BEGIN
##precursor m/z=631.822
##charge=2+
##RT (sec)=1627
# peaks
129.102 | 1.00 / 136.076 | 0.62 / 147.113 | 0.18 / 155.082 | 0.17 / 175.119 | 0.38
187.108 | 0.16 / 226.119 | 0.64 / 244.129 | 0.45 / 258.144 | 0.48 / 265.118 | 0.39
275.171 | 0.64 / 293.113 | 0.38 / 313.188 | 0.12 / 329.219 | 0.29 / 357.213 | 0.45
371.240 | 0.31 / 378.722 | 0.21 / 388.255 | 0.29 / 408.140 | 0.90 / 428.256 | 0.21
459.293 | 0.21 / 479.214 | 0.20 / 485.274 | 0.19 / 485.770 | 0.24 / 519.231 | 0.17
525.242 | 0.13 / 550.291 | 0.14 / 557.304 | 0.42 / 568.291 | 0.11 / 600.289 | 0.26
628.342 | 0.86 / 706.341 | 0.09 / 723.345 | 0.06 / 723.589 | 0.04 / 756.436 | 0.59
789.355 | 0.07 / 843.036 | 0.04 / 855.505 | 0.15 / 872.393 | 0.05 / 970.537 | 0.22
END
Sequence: YEDVKAGEPVR
Match confidence: confident
Chemical formula: C55H87N15O19
Theoretical neutral mass: 1261.6303 Da
Matched intensity: 49%
Bond coverage: 8 of 10
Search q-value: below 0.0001
Organism: Mus musculus
Residues whose order the peaks leave open: G7-E8, P9-V10
Fragment matches:
b3	408.14
y6	628.34
imm Y	136.08
y7	756.44
y5	557.30
a2	265.12
y1	175.12
b2	293.11
y3	371.24
y9 2+	485.77
y9	970.54
y8 2+	428.26
y7 2+	378.72
y8	855.51
y10 2+	550.29
b6	706.34

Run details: The sample analysed here came from Mus musculus. Recorded for this sample: material: nuclear extract; extract: GFP-trap immunoprecipitate. The digesting enzyme was trypsin. Instrument: Q Exactive HF-X, HCD.